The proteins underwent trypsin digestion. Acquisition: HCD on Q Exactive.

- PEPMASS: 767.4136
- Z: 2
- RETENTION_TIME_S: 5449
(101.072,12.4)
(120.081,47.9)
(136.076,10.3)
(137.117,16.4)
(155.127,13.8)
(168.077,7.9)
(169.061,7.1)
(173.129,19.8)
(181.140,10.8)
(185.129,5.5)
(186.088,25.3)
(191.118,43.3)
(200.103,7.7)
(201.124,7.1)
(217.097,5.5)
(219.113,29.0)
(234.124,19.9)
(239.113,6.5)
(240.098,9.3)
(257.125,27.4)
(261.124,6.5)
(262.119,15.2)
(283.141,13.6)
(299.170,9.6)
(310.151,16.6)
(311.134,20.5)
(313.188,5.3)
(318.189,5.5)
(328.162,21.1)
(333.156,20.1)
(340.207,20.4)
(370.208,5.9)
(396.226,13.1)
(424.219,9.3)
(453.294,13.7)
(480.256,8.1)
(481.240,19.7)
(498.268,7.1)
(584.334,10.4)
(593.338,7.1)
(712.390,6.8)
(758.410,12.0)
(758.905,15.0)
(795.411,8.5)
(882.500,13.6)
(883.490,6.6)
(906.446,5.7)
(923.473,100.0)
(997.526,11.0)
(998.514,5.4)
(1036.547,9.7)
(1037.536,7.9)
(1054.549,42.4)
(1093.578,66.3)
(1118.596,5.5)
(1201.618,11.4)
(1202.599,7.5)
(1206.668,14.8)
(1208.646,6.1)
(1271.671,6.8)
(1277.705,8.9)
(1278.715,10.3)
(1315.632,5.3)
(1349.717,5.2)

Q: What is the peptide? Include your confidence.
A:
* QGAAIGIPYFTAYR(+6.02)	very strong, 99%

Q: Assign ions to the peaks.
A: 101.072 is a1, 120.081 is immonium F, 136.076 is immonium Y, 168.077 is b2-H2O, 169.061 is b2-NH3, 181.140 is y1, 185.129 is internal-AI, 186.088 is b2, 200.103 is internal-GAA, 239.113 is b3-H2O, 240.098 is b3-NH3, 257.125 is b3, 261.124 is internal-PY, 310.151 is b4-H2O, 311.134 is b4-NH3, 313.188 is internal-GAAI, 328.162 is b4, 424.219 is b5-NH3, 480.256 is b6-H2O, 481.240 is b6-NH3, 498.268 is b6, 593.338 is b7-H2O, 758.410 is precursor-H2O++, 758.905 is precursor-NH3++, 906.446 is y7-NH3, 923.473 is y7, 1093.578 is y9, 1206.668 is y10, 1277.705 is y11, 1278.715 is y11 13C

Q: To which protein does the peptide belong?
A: Quinone oxidoreductase (CRYZ, Q08257), residues 125 to 138.